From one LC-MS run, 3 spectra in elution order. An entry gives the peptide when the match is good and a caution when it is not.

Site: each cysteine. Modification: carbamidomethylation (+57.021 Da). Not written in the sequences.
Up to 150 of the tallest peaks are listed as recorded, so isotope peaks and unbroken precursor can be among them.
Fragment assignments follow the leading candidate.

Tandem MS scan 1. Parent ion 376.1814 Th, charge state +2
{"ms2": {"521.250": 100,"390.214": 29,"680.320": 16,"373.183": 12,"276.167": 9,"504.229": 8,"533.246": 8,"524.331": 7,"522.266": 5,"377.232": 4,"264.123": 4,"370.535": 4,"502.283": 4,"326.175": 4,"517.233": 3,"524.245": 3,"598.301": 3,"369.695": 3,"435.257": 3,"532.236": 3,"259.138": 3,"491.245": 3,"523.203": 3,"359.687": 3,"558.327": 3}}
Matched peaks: none
Candidates, best first: no reliable match

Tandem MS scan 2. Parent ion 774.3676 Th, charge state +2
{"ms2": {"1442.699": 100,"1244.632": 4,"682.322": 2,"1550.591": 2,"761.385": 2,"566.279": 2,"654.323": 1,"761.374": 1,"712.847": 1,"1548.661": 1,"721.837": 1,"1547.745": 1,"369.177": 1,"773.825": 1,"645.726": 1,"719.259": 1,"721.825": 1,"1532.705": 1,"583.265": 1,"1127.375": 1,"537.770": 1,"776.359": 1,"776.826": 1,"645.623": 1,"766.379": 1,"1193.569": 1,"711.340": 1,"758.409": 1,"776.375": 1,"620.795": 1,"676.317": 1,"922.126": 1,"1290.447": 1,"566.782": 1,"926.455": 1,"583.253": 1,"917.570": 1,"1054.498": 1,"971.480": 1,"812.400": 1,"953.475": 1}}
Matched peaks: none
Candidates, best first: unidentified

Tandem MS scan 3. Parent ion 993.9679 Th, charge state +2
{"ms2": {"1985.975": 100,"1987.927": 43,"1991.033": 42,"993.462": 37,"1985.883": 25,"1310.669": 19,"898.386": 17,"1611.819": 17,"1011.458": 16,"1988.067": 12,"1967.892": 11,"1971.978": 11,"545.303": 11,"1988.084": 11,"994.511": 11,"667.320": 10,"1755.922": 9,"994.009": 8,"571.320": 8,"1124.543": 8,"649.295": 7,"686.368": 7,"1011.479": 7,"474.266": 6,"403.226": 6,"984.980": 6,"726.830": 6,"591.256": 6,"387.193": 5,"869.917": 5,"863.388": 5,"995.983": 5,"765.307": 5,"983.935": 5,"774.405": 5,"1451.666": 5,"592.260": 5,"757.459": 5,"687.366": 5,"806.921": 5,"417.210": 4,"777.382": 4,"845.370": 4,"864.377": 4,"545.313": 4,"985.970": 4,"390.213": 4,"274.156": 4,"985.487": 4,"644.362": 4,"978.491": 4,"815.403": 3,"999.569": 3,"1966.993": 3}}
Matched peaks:
m/z 390.213: y3
m/z 667.320: y5
m/z 898.386: y7
m/z 1011.458: y8
m/z 1124.543: y9
m/z 869.917: y15++
m/z 863.388: b8
m/z 649.295: y5-H2O
m/z 845.370: b8-H2O
m/z 984.980: prec-H2O++
m/z 985.487: prec-H2O++ M+1
Candidates, best first:
#1 TFLDDDGVILCAYNNTR, 0.90

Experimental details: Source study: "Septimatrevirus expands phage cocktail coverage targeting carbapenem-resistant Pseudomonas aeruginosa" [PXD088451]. Proteins extracted in SDT buffer at 95°C, FASP digestion with trypsin, peptides extracted with formic acid/acetonitrile into PEG-preloaded vials; nanoLC (RSLC, 2-column, 108 min) DDA on timsTOF HT. Protease for the digest: trypsin. Recorded on timsTOF HT.